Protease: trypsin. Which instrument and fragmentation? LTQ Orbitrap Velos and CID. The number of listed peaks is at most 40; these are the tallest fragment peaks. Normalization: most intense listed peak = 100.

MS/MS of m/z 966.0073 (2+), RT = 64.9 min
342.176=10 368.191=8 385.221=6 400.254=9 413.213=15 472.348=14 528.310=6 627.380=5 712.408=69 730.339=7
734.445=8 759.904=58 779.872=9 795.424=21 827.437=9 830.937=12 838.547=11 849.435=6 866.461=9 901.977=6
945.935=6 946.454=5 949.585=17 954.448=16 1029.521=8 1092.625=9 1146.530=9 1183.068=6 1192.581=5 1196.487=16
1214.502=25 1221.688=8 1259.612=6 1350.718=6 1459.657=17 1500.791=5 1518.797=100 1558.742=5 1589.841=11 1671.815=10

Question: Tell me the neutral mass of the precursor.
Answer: That works out to 1930.000 Da: (m/z − 1.00728) × 2.

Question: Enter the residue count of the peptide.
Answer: A total of 19 residues.

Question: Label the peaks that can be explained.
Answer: 342.176 [b5]; 385.221 [a6]; 413.213 [b6]; 472.348 [y4]; 730.339 [b15^2+]; 734.445 [y6]; 759.904 [y13^2+]; 779.872 [b16^2+]; 795.424 [y14^2+]; 830.937 [y15^2+]; 866.461 [y16^2+]; 901.977 [y17^2+]; 1092.625 [y9]; 1350.718 [y11]; 1459.657 [b15]; 1500.791 [y13-18]; 1518.797 [y13]; 1558.742 [b16]; 1589.841 [y14]; 1671.815 [b17]

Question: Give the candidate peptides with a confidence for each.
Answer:
#1 GAAAAAPAEEKTEFDVILK [0.99]

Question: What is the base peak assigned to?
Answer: The ion at m/z 1518.797 is y13, corresponding to the last 13 residues (PAEEKTEFDVILK), charge 1+.

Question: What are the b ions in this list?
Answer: b5, b6, b15, b16 and b17.

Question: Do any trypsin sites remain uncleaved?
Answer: Cleavage did not occur after K11; the total is 1.

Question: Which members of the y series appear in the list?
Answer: y4, y6, y9, y11, y13, y14, y15, y16 and y17.